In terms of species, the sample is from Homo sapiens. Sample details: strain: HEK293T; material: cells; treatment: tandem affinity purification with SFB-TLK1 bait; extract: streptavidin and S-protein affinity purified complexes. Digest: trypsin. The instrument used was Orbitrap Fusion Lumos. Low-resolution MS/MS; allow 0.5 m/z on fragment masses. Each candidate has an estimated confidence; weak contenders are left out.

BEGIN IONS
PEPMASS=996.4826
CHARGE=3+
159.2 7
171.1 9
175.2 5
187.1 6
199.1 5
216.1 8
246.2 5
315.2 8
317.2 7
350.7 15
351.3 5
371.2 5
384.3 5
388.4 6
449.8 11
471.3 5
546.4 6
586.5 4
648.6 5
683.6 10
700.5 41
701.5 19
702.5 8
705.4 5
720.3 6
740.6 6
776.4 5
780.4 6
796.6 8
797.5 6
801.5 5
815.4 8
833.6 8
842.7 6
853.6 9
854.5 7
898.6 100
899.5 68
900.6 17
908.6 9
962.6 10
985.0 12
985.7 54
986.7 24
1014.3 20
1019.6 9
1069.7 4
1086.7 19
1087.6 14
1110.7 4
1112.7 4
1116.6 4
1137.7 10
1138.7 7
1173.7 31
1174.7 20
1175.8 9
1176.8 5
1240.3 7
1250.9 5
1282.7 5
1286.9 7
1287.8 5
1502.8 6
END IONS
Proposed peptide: SVQSSSGSLEGPPSWSQLSTSPTPGSAAAAR, 99%
Modified residues: none
Molecular formula: C125H199N37O48
Mass error: -0.3 ppm
Bond coverage: 17 of 30
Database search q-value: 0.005
Source protein: Serine/threonine-protein kinase tousled-like 1 (TLK1, Q9UKI8)
Position in protein: 2-32
Organism: Homo sapiens
Residues the ladder does not order: S1-Q3, S4-S8, P13-Q17, P24-G25, S26-A27
Fragment matches:
  175.2 y1
  246.2 y2
  315.2 b3
  350.7 y8^2
  384.3 b4-18
  388.4 y4
  449.8 y10^2
  471.3 b5-18
  546.4 y6
  586.5 y7-17
  683.6 y8-17
  700.5 y8
  701.5 y8 isotope
  720.3 b8
  801.5 y9
  833.6 b9
  842.7 b17-18^2
  898.6 y10
  899.5 y10 isotope
  962.6 b10
  985.0 y20^2
  985.7 y11
  986.7 y11 isotope
  1019.6 b11
  1086.7 y12
  1087.6 y12 isotope
  1116.6 b12
  1173.7 y13
  1174.7 y13 isotope
  1282.7 b14-18
  1286.9 y14
  1287.8 y14 isotope